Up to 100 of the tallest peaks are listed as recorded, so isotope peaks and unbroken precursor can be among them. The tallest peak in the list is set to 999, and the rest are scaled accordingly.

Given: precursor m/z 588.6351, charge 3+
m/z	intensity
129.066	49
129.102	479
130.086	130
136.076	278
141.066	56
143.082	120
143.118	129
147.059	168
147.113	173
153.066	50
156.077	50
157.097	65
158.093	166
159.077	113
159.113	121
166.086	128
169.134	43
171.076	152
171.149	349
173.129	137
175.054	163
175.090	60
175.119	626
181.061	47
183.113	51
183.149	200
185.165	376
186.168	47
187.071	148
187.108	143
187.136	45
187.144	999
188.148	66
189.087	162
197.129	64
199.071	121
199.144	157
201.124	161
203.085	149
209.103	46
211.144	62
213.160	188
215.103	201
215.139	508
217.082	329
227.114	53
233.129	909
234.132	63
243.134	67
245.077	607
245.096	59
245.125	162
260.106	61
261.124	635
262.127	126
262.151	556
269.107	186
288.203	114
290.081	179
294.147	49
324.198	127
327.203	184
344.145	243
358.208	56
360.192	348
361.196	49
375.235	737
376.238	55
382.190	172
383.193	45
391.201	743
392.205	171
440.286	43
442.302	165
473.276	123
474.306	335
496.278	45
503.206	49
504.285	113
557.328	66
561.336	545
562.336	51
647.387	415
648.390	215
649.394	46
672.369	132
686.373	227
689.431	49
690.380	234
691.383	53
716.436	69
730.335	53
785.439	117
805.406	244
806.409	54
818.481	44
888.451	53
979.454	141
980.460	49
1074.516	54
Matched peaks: 175.119 -> y1 +R, 262.151 -> y2 +S, 375.235 -> y3 +L, 474.306 -> y4 +V, 561.336 -> y5 +S, 690.380 -> y6 +E, 805.406 -> y7 +D, 979.454 -> y9 +CA, 442.302 -> b4, 557.328 -> b5 +D, 686.373 -> b6 +E, 785.439 -> b7 +V, 888.451 -> b8 +C, 1074.516 -> b10 +AD, 158.093 -> y1-NH3, 245.125 -> y2-NH3, 358.208 -> y3-NH3, 672.369 -> y6-H2O, 290.081 -> int CAD, 344.145 -> int VDE, 376.238 -> y3 M+1, 562.336 -> y5 M+1, 691.383 -> y6 M+1, 806.409 -> y7 M+1, 980.460 -> y9 M+1
Candidate: KTLVDEVCADESVLSR
Estimated probability: 99%
Alternative assignments: none found
PTMs: none
Formula: C73H126N20O28S
Calculated mass: 1762.8771 Da
Precursor error: +3.6 ppm
Explained intensity: 28%
Bonds covered: 12 of 15
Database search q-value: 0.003
Measured neutral mass: 1762.883 Da
Residues whose order the peaks leave open: K1-V4

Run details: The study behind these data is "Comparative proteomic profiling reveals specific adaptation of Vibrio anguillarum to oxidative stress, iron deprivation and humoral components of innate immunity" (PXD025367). Sample details: organism: Vibrio anguillarum. The peptides result from digestion with trypsin. How were the spectra acquired? On Q Exactive, using HCD.